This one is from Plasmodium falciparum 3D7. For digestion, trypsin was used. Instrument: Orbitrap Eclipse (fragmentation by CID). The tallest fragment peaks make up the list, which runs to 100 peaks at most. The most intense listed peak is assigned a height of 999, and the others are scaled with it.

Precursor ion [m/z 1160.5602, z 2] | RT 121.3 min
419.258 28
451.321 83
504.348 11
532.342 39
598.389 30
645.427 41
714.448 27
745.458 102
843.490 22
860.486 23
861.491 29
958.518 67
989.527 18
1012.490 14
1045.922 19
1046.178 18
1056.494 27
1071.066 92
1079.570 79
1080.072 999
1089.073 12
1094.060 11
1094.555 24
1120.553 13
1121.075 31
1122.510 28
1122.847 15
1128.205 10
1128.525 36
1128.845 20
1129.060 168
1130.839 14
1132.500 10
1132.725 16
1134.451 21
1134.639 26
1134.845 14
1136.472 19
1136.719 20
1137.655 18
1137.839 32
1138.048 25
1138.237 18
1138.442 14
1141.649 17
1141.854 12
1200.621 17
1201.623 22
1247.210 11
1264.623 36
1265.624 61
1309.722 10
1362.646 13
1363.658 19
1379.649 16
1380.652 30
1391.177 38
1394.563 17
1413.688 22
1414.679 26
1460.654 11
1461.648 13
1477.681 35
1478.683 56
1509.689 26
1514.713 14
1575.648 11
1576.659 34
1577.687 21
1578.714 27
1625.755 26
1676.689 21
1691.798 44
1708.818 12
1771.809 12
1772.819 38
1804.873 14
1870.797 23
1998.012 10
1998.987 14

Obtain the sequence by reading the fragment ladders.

Precursor neutral mass is 2319.106 Da (m/z 1160.5602, charge state 2+).

y ions, from the C-terminus, starting at water plus a proton (19.018):
y1 451.321: +432.303 = K(+304.21)
y2 598.389: +147.068 = F
y3 745.458: +147.069 = F
y4 860.486: +115.028 = D
y5 989.527: +129.041 = E
y7 1264.623: +275.096 = possibly M(+15.99) + Q
y8 1379.649: +115.026 = D
Subtracting the last y ion from MH+: 940.46 = a stretch of undetermined residues

Beginning at a proton (1.007), read the b ions from the N-terminus:
b1 419.258: +418.251 = N with the terminal +304.21
b2 532.342: +113.084 = L/I
b3 645.427: +113.085 = L/I
b(n) 1056.494: +411.067 = a stretch of undetermined residues
b(n) 1575.648: +519.154 = a stretch of undetermined residues
From the last b ion to the whole peptide (MH+, less water): 726.45 = a stretch of undetermined residues

Joining the ladders at b 645.427 and y 1379.649: 296.04 = a stretch of undetermined residues

What the steps support is [TMTpro]-NLL<gap 296.04>D<gap 275.096>EDFFK[TMTpro]; they leave the rest open. I and L are not distinguished.

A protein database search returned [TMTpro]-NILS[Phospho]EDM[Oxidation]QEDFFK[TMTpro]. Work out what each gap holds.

296.04: S[Phospho]E, 296.041 by calculation
275.096: M[Oxidation]Q, 275.094 by calculation
Calculated mass 2319.099 Da; observed 2319.106 Da.

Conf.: confident
What each peak is: {"745.46": "y3", "451.32": "y1", "958.52": "b6-98", "1478.68": "b10-98 M+1", "645.43": "b3", "532.34": "b2", "1264.62": "y7", "1477.68": "b10-98", "598.39": "y2", "419.26": "b1", "1056.49": "b6", "714.45": "b4-98", "860.49": "y4", "843.49": "b5-98", "1201.62": "y7-64 M+1", "1363.66": "b9-98 M+1", "989.53": "y5", "1200.62": "y7-64", "1379.65": "y8", "1362.65": "b9-98", "1771.81": "b12-98", "1575.65": "b10", "504.35": "a2"}